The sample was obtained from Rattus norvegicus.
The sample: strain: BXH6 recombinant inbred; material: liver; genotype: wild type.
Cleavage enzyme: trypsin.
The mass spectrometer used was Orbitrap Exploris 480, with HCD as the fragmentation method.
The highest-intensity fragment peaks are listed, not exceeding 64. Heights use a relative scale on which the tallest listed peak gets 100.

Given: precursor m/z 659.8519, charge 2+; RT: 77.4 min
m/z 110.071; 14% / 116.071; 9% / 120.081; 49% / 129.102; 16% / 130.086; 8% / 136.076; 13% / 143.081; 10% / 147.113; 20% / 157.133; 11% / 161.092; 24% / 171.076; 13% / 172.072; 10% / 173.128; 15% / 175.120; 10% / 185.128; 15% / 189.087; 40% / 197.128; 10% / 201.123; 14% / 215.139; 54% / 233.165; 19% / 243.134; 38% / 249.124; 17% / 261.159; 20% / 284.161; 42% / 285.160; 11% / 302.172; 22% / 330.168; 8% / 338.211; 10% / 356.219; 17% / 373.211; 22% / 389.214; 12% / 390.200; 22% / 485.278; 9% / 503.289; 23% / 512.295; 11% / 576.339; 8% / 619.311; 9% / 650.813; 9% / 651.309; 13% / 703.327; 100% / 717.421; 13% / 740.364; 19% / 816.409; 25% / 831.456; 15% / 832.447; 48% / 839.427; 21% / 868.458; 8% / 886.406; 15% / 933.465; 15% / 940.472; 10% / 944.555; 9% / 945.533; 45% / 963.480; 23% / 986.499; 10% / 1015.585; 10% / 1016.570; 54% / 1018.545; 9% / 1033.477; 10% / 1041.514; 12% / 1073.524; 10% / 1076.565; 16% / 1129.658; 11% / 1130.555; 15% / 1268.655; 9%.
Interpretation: EILFIPSENEK, probability 99%
Mods: none
Theoretical neutral mass: 1317.6816 Da
Intensity explained: 35%
Bond coverage: 6 of 10
Protein match: Peptide-N(4)-(N-acetyl-beta-glucosaminyl)asparagine amidase (Ngly1, Q5XI55)
Protein positions: 475-485
Species: Rattus norvegicus
Observed mass: 1317.689 Da
Peaks accounted for:
120.081 → immonium F
129.102 → y(1)-H2O
130.086 → y(1)-NH3
147.113 → y(1)
215.139 → a(2)
243.134 → b(2)
338.211 → b(3)-H2O
356.219 → b(3)
390.200 → y(3)
485.278 → b(4)-H2O
503.289 → b(4)
703.327 → y(6)
816.409 → y(7)
963.480 → y(8)
1076.565 → y(9)
Probably mixed in: TSIAIDTIINQK/2 at m/z 658.88, with b(2) 189.087, b(3) 302.172, b(4) 373.211, y(3) 389.214, y(7) 831.456, y(9) 1015.585